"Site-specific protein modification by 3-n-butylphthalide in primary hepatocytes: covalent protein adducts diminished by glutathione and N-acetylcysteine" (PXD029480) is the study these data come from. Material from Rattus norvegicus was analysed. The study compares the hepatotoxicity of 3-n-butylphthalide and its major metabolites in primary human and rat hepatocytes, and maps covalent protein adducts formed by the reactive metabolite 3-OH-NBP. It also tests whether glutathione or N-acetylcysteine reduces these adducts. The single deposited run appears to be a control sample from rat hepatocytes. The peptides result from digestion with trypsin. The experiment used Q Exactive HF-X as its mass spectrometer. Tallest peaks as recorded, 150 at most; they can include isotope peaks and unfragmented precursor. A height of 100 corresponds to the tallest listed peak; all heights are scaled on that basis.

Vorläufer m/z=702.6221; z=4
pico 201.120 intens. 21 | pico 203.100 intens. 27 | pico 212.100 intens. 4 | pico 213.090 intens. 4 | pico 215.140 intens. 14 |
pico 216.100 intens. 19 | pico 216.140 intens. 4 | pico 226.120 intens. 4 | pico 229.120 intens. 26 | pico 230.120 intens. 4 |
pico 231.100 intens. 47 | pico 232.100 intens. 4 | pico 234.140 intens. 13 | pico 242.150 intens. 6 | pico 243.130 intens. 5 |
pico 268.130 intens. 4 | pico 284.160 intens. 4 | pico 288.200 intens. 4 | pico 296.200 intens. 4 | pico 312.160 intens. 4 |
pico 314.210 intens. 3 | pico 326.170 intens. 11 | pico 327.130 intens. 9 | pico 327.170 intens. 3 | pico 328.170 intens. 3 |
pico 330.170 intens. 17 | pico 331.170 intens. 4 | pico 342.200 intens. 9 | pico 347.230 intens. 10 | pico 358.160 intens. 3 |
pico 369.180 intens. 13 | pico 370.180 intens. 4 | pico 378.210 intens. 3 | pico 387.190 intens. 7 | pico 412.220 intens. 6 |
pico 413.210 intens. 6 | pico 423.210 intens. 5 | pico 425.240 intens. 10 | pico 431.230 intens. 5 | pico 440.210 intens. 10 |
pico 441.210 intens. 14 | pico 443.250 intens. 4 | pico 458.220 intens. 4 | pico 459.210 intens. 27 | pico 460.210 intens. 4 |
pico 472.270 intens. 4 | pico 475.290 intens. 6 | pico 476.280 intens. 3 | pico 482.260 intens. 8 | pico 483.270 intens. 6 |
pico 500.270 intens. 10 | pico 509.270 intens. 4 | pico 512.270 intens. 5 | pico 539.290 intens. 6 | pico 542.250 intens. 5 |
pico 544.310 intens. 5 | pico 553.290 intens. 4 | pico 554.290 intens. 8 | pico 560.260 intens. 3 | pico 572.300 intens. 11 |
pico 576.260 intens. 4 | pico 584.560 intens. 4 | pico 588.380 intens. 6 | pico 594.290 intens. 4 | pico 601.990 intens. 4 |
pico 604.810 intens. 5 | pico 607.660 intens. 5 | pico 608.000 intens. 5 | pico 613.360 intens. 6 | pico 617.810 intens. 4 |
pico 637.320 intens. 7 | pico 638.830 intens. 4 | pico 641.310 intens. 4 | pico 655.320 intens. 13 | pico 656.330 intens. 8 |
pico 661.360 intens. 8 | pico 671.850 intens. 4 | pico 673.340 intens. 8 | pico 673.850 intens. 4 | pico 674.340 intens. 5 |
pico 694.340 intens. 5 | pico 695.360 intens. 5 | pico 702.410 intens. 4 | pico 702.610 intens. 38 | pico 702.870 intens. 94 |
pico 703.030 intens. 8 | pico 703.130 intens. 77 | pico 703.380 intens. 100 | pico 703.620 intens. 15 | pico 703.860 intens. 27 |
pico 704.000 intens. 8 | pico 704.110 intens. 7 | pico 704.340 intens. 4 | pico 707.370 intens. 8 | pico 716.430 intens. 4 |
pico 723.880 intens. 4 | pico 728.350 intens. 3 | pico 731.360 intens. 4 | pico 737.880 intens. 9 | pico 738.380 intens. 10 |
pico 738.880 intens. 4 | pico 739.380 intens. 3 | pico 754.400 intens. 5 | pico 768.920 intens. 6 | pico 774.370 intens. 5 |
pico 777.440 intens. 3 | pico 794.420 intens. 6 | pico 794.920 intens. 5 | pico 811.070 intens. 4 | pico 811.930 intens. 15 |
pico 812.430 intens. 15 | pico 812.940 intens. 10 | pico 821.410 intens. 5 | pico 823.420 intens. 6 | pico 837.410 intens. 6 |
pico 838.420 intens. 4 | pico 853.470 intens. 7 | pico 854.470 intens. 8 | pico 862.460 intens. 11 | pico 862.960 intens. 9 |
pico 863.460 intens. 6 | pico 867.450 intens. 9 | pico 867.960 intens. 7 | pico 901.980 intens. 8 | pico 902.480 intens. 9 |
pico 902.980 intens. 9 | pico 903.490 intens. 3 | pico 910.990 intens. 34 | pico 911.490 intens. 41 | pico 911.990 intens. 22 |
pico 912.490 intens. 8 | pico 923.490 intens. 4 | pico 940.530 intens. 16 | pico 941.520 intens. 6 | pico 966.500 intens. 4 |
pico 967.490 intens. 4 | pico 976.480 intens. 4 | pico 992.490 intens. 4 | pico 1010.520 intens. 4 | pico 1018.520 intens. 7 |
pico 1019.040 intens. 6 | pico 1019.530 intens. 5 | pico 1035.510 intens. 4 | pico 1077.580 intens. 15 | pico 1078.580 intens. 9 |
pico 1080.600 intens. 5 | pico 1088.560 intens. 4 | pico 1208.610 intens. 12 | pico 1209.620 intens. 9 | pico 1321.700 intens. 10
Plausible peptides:
#1 TEVEITVSQPTSTIIMHSHQLQISK, 99%
Precursor error: +2.1 ppm
Annotated peaks: b2 = 231.100, y16²⁺ M+1 = 911.490, y16²⁺ = 910.990, b4 = 459.210, a2 = 203.100, int. EV = 229.120, y16²⁺ M+2 = 911.990, int. SQ = 216.100, b3 = 330.170, y8 = 940.530, y14²⁺ M+1 = 812.430, y9 = 1077.580, y14²⁺ = 811.930, int. IT = 215.140, b6-H2O = 655.320, y10 = 1208.610, y15²⁺ = 862.460, b5 = 572.300, y3 = 347.230, int. PTSTI = 500.270, y11 = 1321.700, y15²⁺ M+1 = 862.960, y16-H2O²⁺ M+1 = 902.480, int. VEI = 342.200, y16-H2O²⁺ M+2 = 902.980, y10 M+1 = 1209.620, y9 M+1 = 1078.580, b6 = 673.340, y16²⁺ M+3 = 912.490, y16-H2O²⁺ = 901.980, b5-H2O = 554.290, y11²⁺ = 661.360, int. PTST = 387.190, y18²⁺ = 1018.520, y15-H2O²⁺ = 853.470, int. VSQP = 412.220, y4 = 475.290, y9²⁺ = 539.290, y5 = 588.380, y15²⁺ M+2 = 863.460, int. PTSTII = 613.360, int. QL = 242.150, y10²⁺ = 604.810, y16³⁺ = 607.660, b7-H2O = 754.400, y16³⁺ M+1 = 608.000, b6 M+1 = 674.340, b3 M+1 = 331.170, y8-NH3 = 923.490, b2-H2O = 213.090, y17-NH3²⁺ = 966.500, int. QP = 226.120, y6 = 716.430, b3-H2O = 312.160, b4 M+1 = 460.210, int. VEIT = 443.250, int. EVE = 358.160, int. ITV = 314.210